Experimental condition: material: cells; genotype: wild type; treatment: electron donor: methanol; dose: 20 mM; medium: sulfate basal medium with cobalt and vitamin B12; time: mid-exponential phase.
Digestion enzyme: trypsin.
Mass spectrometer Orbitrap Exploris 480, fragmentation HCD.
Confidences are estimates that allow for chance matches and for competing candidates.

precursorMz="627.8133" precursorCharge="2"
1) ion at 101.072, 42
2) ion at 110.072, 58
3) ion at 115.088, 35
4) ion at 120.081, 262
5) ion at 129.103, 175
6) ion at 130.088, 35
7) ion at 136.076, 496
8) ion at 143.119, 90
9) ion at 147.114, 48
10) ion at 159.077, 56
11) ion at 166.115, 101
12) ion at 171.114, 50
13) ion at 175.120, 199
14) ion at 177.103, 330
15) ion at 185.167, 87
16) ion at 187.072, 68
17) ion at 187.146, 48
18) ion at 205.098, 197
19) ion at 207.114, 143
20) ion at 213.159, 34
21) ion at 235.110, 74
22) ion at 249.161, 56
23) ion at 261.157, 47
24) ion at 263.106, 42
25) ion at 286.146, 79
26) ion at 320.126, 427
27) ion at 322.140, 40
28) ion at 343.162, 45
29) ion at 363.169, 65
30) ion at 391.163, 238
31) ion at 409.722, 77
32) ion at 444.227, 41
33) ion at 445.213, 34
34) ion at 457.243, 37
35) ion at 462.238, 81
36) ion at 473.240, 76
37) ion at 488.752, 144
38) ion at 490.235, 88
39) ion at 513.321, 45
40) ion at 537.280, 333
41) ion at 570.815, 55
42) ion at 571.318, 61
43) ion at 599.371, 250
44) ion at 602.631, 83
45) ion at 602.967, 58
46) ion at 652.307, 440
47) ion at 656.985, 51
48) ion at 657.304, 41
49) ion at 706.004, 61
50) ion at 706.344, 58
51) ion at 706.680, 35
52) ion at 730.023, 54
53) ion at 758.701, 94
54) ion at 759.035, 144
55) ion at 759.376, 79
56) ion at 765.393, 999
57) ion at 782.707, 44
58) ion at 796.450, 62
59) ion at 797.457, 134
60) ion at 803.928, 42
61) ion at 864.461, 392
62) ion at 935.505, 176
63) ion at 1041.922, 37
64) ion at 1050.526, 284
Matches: {"GFDAVIDAYQR": "99%"}
Modifications: none
Chemical formula: C56H83N15O18
Theoretical neutral mass: 1253.6041 Da
Error: +6.4 ppm
Matched intensity: 68%
Backbone bonds with an ion: 7 of 10
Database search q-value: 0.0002
From protein: Methyl-accepting chemotaxis protein (C3Y92_13485, A0A4P6HPY8)
Protein positions: 201-211
Peak identities: y1 (175.120), y4 (537.280), y5 (652.307), y6 (765.393), y7 (864.461), y8 (935.505), y9 (1050.526), b2 (205.098), b3 (320.126), b4 (391.163), b5 (490.235), a2 (177.103), a4 (363.169), a5 (462.238), AV-CO internal (143.119), DA-CO internal (159.077), AV internal (171.114), VI-CO internal (185.167), DA internal (187.072), AY-CO internal (207.114), VI internal (213.159), AY internal (235.110), FD internal (263.106), imm(Q) (101.072), imm(F) (120.081), imm(Y) (136.076)